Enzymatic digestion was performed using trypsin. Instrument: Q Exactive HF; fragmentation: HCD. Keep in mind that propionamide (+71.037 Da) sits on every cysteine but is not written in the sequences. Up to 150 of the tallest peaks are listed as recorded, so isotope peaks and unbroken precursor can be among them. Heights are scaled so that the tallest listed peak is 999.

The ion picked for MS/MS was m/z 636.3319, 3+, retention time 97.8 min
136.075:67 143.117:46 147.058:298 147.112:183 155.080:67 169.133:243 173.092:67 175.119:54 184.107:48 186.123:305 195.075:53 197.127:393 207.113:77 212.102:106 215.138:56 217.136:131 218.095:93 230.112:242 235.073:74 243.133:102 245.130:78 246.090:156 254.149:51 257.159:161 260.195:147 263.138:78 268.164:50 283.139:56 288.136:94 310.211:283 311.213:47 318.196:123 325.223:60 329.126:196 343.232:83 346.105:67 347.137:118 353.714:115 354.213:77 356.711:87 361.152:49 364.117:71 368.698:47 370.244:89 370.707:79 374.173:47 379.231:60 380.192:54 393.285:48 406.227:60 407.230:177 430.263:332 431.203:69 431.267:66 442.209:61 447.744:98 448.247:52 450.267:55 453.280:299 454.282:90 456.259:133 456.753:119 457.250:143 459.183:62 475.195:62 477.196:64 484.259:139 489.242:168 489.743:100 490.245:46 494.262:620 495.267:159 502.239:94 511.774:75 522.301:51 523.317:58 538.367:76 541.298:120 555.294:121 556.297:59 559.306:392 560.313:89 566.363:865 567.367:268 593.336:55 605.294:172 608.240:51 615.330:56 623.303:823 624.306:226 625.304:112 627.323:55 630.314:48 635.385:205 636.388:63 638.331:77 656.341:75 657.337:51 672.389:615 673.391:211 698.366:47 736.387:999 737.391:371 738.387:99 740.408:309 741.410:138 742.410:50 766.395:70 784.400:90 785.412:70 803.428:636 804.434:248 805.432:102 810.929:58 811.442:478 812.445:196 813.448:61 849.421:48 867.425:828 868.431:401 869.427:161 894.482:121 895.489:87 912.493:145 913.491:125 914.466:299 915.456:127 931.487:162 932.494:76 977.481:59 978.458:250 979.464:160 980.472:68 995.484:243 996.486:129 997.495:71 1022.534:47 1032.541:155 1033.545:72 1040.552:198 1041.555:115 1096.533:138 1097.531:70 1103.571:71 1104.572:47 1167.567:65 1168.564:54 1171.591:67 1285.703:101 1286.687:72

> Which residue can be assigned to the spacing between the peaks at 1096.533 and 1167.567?
The observed gap, 71.034, agrees with the residue mass of alanine (A), 71.037.

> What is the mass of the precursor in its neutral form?
1905.974 Da; that is (m/z − 1.00728) times 3.

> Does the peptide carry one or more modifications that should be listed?
Yes, this peptide has oxidation on M15.

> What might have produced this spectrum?
  AGKPVICATQMLESM(ox)IK: 0.99

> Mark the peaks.
147.112: y1; 260.195: y2; 407.230: y3; 494.262: y4; 623.303: y5; 736.387: y6; 368.698: y6++; 867.425: y7; 995.484: y8; 1096.533: y9; 1167.567: y10; 257.159: b3; 453.280: b5; 566.363: b6; 740.408: b7; 370.707: b7++; 811.442: b8; 406.227: b8++; 912.493: b9; 456.753: b9++; 1040.552: b10; 1171.591: b11; 343.232: y3-CH4SO; 430.263: y4-CH4SO; 559.306: y5-CH4SO; 605.294: y5-H2O; 672.389: y6-CH4SO; 803.428: y7-CH4SO; 849.421: y7-H2O; 931.487: y8-CH4SO; 977.481: y8-H2O; 978.458: y8-NH3; 489.242: y8-H2O++; 1032.541: y9-CH4SO; 1103.571: y10-CH4SO; 894.482: b9-H2O; 447.744: b9-H2O++; 1022.534: b10-H2O; 511.774: b10-H2O++; 538.367: a6; 155.080: int. AT-H2O; 169.133: int. PV-CO; 173.092: int. AT; 186.123: int. GK; 197.127: int. PV; 212.102: int. TQ-H2O; 215.138: int. LE-CO; 217.136: int. ML-CO; 218.095: int. CA-CO; 230.112: int. TQ; 235.073: int. SM(ox); 243.133: int. LE; 245.130: int. ML; 246.090: int. CA; 288.136: int. IC; 310.211: int. PVI; 325.223: int. KPV; 329.126: int. CAT-H2O; 346.105: int. ESM(ox)-H2O; 347.137: int. CAT; 361.152: int. TQM; 364.117: int. ESM(ox); 374.173: int. MLE; 475.195: int. CATQ; 477.196: int. LESM(ox); 484.259: int. PVIC; 555.294: int. PVICA; 656.341: int. PVICAT; 311.213: int. PVI M+1; 431.267: y4-CH4SO M+1; 448.247: b9-H2O++ M+1; 454.282: b5 M+1; 489.743: y8-H2O++ M+1; 490.245: y8-H2O++ M+2; 495.267: y4 M+1; 556.297: int. PVICA M+1; 560.313: y5-CH4SO M+1; 567.367: b6 M+1; 624.306: y5 M+1; 625.304: y5 M+2; 673.391: y6-CH4SO M+1; 737.391: y6 M+1; 741.410: b7 M+1; 742.410: b7 M+2; 804.434: y7-CH4SO M+1; 805.432: y7-CH4SO M+2; 812.445: b8 M+1; 813.448: b8 M+2; 868.431: y7 M+1; 869.427: y7 M+2; 895.489: b9-H2O M+1; 913.491: b9 M+1; 932.494: y8-CH4SO M+1; 979.464: y8-NH3 M+1; 980.472: y8-NH3 M+2; 996.486: y8 M+1; 997.495: y8 M+2; 1033.545: y9-CH4SO M+1; 1041.555: b10 M+1; 1097.531: y9 M+1; 1104.572: y10-CH4SO M+1; 1168.564: y10 M+1

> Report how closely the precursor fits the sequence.
Calculation gives m/z 636.3315, hence an error of +0.7 ppm.

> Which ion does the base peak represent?
The peak at m/z 736.387 belongs to y6, i.e. the last 6 residues (LESMIK), charge 1+.

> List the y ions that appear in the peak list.
y1, y2, y3, y4, y5, y6, y7, y8, y9 and y10.

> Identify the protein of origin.
Pyruvate kinase PKM (PKM, P14618), residues 320 to 336.